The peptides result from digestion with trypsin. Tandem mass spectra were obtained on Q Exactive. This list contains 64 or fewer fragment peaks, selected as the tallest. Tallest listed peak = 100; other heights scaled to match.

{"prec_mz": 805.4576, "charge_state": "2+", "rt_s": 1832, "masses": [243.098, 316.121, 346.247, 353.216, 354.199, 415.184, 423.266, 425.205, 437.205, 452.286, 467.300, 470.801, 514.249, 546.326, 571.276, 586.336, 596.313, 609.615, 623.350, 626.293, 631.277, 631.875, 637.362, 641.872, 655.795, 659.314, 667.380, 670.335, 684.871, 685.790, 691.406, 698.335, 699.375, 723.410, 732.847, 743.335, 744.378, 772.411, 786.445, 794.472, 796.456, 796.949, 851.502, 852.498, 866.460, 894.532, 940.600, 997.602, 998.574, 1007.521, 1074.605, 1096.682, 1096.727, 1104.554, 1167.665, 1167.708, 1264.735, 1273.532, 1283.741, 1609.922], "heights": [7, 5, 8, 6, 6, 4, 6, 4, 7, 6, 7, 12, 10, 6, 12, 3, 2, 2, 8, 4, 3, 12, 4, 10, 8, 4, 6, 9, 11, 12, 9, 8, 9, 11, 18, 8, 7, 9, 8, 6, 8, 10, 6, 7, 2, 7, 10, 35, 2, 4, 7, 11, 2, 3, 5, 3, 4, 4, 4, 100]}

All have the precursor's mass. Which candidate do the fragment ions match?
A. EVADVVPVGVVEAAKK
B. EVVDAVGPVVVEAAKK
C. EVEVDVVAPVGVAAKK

B, that is, EVVDAVGPVVVEAAKK. b and y ions that find a matching peak: 8 for A, 12 for B and 2 for C.

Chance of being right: 99%
Fragment annotation: 346.247 y3, 546.326 y5, 940.600 y9, 470.801 y9(2+), 997.602 y10, 1096.682 y11, 1167.708 y12, 641.872 y13(2+), 691.406 y14(2+), 514.249 b5, 670.335 b7, 866.460 b9, 1264.735 y13-H2O, 425.205 b4-H2O, 723.410 b15-H2O(2+), 796.456 precursor-H2O(2+), 796.949 precursor-NH3(2+), 1609.922 precursor, 353.216 internal VGPV